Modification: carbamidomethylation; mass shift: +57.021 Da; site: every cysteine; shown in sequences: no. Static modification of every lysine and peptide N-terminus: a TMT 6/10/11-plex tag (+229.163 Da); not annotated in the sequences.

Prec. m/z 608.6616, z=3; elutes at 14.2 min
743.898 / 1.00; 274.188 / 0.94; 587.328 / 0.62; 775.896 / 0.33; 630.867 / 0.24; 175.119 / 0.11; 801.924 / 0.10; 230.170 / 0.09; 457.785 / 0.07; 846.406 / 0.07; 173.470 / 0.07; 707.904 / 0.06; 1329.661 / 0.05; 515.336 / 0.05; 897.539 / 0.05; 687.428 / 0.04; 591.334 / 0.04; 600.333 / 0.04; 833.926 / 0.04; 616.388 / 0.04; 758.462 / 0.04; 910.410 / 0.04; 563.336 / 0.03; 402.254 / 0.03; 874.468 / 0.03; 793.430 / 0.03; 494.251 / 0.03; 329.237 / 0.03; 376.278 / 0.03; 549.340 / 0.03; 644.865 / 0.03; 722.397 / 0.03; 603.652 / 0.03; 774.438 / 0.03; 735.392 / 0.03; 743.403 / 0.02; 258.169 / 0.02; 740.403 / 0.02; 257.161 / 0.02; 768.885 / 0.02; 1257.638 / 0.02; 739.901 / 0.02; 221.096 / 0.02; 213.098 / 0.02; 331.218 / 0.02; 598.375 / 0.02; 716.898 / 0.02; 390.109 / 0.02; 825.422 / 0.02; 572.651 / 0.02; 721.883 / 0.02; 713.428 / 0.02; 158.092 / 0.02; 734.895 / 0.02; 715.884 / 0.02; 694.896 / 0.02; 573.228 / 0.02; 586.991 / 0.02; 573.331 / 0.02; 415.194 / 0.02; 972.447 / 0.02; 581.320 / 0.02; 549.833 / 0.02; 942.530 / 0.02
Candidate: TALTAARPNYM[Oxidation]DVR, probability 0.99
Formula: C75[13C]4H131N22[15N]O24S | Precursor mass error: +3.7 ppm | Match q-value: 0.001 | Protein: Uncharacterized protein (CHLRE_12g546600v5, A8IYA1) | Position in protein: 312-325 | Protein's organism: Chlamydomonas reinhardtii | Measured neutral mass: 1822.963 Da | Order taken from the database: P8-N9, M11-D12
Interpreted peaks:
743.898 / 1.00 [none]; 274.188 / 0.94 [y2]; 587.328 / 0.62 [prec-CH4SO+++]; 775.896 / 0.33 [b12++]; 630.867 / 0.24 [none]; 175.119 / 0.11 [y1]; 801.924 / 0.10 [none]; 230.170 / 0.09 [cleaved tag]; 457.785 / 0.07 [b7++]; 846.406 / 0.07 [y7-CH4SO]; 173.470 / 0.07 [none]; 707.904 / 0.06 [none]; 1329.661 / 0.05 [none]; 515.336 / 0.05 [b3]; 897.539 / 0.05 [b7-NH3]; 687.428 / 0.04 [b5]; 591.334 / 0.04 [none]; 600.333 / 0.04 [none]; 833.926 / 0.04 [none]; 616.388 / 0.04 [b4]; 758.462 / 0.04 [b6]; 910.410 / 0.04 [y7]; 563.336 / 0.03 [b9++]; 402.254 / 0.03 [b2]; 874.468 / 0.03 [none]; 793.430 / 0.03 [none]; 494.251 / 0.03 [none]; 329.237 / 0.03 [none]; 376.278 / 0.03 [none]; 549.340 / 0.03 [none]; 644.865 / 0.03 [b10++]; 722.397 / 0.03 [none]; 603.652 / 0.03 [none]; 774.438 / 0.03 [none]; 735.392 / 0.03 [none]; 743.403 / 0.02 [none]; 258.169 / 0.02 [none]; 740.403 / 0.02 [none]; 257.161 / 0.02 [y2-NH3]; 768.885 / 0.02 [none]; 1257.638 / 0.02 [none]; 739.901 / 0.02 [none]; 221.096 / 0.02 [none]; 213.098 / 0.02 [none]; 331.218 / 0.02 [b1]; 598.375 / 0.02 [b4-H2O]; 716.898 / 0.02 [none]; 390.109 / 0.02 [none]; 825.422 / 0.02 [none]; 572.651 / 0.02 [none]; 721.883 / 0.02 [none]; 713.428 / 0.02 [none]; 158.092 / 0.02 [y1-NH3]; 734.895 / 0.02 [none]; 715.884 / 0.02 [none]; 694.896 / 0.02 [none]; 573.228 / 0.02 [none]; 586.991 / 0.02 [none]; 573.331 / 0.02 [none]; 415.194 / 0.02 [none]; 972.447 / 0.02 [none]; 581.320 / 0.02 [none]; 549.833 / 0.02 [none]; 942.530 / 0.02 [none]

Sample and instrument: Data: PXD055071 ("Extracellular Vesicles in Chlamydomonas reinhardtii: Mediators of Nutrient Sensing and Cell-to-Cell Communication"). Species: Chlamydomonas reinhardtii. The study examines extracellular vesicles released by the green microalga Chlamydomonas reinhardtii at different growth stages and under nitrogen depletion. EV proteomes were compared across logarithmic growth, nitrogen depletion and plateau (stationary) stage cultures, each in triplicate. Conditions of this sample: material: extracellular vesicles from culture medium. The protease here was trypsin. Instrument and fragmentation method: Orbitrap Fusion, HCD.